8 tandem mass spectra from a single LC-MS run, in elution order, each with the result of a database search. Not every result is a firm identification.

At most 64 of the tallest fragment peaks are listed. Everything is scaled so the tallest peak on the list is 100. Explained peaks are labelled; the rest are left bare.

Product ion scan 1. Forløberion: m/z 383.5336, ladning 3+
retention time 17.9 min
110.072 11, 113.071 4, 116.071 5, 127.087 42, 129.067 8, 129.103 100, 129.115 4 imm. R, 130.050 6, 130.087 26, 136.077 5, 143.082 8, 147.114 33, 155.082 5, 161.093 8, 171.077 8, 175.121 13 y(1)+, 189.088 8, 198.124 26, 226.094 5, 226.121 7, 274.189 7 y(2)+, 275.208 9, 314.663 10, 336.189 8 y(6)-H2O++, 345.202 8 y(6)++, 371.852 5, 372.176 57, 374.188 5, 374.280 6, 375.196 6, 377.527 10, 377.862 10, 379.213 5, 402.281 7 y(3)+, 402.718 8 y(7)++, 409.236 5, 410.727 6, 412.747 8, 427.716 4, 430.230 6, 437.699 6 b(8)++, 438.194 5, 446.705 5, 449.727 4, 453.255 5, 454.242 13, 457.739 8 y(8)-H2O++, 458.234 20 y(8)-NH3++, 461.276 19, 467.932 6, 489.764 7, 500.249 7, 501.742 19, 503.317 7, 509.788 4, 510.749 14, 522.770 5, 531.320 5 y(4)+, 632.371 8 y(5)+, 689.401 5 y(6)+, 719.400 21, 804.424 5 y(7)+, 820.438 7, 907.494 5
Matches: {"NTQDGTEKVR via the M+1 peak": "highly likely"}

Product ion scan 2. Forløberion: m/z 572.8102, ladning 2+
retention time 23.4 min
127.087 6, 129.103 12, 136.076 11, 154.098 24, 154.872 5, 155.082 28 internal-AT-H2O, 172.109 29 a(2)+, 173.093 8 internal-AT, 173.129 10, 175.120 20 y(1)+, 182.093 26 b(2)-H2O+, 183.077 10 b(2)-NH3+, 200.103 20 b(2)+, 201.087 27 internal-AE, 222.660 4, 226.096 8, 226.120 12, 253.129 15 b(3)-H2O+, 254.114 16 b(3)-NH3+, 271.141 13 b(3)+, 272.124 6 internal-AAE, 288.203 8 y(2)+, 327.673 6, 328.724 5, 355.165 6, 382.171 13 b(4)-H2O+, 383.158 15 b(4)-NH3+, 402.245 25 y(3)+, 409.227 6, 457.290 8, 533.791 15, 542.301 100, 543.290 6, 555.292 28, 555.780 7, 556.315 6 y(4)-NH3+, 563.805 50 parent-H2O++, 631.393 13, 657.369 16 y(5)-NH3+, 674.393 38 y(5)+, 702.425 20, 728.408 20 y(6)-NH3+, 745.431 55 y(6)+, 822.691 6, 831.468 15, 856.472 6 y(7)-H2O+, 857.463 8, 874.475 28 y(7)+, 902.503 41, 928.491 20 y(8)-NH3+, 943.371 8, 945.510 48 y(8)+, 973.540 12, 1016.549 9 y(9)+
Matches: {"QAAEATK[+43.0058]NLR": "highly likely"}

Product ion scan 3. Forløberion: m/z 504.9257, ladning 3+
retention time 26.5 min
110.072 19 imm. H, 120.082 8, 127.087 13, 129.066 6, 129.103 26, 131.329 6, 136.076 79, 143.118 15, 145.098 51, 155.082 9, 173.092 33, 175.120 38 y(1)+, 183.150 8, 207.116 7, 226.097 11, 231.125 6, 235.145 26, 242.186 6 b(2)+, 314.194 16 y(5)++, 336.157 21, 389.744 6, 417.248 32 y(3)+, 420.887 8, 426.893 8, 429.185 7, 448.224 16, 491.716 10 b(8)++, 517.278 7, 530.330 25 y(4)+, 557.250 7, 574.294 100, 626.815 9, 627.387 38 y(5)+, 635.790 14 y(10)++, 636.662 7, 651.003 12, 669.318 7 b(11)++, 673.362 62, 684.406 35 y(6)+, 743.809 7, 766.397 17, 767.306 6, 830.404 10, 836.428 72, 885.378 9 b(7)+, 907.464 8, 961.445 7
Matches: {"LKHC[+57.0215]C[+57.0215]EGPILER via the M+1 peak": "almost certain"}

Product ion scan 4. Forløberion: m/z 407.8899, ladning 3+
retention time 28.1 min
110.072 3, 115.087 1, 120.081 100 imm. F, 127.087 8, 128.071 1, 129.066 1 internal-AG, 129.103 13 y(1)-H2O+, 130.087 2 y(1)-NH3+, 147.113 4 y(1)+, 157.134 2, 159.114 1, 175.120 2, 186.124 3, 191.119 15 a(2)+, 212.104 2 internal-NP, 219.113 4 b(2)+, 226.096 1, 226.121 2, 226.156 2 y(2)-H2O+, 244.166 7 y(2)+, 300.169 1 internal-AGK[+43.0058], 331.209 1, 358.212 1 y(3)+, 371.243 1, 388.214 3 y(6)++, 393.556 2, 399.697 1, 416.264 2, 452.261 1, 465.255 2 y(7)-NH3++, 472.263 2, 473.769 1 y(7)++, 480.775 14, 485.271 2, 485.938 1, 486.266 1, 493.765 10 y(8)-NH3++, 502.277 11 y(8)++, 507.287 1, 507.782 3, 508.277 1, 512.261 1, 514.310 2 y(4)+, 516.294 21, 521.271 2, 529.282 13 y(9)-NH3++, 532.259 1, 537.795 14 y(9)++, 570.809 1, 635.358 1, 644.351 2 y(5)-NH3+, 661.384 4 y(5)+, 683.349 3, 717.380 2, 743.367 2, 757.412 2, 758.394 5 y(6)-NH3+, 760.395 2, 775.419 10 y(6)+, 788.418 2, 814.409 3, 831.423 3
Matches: {"FAGK[+43.0058]NFRNPK": "highly likely"}

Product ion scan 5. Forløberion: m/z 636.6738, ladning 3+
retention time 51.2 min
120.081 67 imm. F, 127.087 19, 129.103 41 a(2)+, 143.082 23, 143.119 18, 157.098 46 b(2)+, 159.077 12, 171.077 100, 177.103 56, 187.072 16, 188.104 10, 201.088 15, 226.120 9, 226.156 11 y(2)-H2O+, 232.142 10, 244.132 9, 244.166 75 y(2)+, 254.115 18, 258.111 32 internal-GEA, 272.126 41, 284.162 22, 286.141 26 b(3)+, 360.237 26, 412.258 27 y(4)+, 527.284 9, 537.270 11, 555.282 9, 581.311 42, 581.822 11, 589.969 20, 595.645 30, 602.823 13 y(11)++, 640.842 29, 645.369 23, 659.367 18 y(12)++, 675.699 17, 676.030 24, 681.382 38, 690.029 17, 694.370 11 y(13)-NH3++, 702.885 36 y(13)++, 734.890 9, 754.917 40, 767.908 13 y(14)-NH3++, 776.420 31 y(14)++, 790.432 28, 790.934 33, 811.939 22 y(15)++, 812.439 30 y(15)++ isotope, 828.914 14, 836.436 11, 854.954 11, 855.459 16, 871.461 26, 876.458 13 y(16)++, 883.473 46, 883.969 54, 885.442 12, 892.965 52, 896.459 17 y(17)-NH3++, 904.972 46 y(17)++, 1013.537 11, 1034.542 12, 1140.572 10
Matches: {"VGEAFSLTGRYSGK[+43.0058]PAPK": "about even"}

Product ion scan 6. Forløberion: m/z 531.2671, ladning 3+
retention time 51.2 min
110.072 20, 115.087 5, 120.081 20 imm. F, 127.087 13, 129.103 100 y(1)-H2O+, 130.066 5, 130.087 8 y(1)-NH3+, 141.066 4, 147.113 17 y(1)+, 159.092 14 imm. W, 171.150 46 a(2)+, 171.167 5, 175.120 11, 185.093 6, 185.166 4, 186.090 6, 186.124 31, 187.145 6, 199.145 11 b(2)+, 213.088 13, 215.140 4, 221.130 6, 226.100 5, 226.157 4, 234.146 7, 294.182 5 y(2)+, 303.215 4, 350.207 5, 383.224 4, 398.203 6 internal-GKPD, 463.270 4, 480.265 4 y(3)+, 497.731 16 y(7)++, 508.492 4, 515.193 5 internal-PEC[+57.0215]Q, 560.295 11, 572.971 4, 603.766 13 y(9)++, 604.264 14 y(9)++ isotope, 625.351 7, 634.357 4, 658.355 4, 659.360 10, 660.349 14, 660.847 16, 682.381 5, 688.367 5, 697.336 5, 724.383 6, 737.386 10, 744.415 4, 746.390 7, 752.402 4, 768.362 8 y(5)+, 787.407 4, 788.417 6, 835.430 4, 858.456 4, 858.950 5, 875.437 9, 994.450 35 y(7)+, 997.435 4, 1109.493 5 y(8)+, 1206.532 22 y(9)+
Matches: {"VVGKPDPEC[+57.0215]QWFK via the M+2 peak": "almost certain"}

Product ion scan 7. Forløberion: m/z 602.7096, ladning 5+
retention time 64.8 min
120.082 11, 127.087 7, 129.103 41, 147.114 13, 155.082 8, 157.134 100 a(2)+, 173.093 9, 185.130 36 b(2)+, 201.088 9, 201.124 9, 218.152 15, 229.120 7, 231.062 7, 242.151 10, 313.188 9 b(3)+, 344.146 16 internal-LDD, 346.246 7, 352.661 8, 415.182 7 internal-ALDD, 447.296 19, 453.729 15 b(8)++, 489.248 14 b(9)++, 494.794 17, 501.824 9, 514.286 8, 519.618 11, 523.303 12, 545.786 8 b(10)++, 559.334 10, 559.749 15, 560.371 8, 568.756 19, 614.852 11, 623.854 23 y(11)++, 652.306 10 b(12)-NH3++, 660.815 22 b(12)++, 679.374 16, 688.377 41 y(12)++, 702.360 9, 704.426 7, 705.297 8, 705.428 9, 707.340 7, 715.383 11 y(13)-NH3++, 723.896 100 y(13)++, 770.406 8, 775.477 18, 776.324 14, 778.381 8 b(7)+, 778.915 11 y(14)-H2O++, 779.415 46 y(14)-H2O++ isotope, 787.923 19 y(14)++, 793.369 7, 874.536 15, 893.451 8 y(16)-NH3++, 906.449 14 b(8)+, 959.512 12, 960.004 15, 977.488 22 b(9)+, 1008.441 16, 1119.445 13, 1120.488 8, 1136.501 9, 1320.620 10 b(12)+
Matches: {"ALQEAHQQALDDLQAEEDKANTLTKAR via the M+2 peak": "highly likely"}

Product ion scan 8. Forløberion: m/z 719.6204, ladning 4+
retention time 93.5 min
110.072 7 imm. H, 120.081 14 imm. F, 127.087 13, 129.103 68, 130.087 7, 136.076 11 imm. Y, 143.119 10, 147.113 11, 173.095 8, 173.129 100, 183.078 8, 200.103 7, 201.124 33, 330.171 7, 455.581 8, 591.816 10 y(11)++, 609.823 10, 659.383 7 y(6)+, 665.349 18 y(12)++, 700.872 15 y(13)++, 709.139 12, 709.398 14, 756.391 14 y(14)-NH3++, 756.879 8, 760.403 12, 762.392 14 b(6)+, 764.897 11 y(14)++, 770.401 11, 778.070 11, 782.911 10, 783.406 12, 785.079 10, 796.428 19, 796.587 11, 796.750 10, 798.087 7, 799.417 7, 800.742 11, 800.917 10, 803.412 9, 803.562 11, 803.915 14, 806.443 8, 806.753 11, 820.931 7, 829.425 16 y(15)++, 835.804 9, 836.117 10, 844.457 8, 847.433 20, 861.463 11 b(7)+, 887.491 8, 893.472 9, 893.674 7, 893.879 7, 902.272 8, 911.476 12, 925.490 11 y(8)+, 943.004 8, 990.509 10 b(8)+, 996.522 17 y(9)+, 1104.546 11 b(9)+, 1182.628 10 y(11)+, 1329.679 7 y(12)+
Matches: {"VYRQTNVENLEQAFSVAEHNLGVTR via the M+1 peak": "almost certain"}

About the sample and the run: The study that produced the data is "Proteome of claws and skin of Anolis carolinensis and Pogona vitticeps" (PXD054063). Organisms in this study: Anolis carolinensis and Pogona vitticeps. Proteins were digested with trypsin. Instrument: Orbitrap Exploris 480; fragmentation: HCD.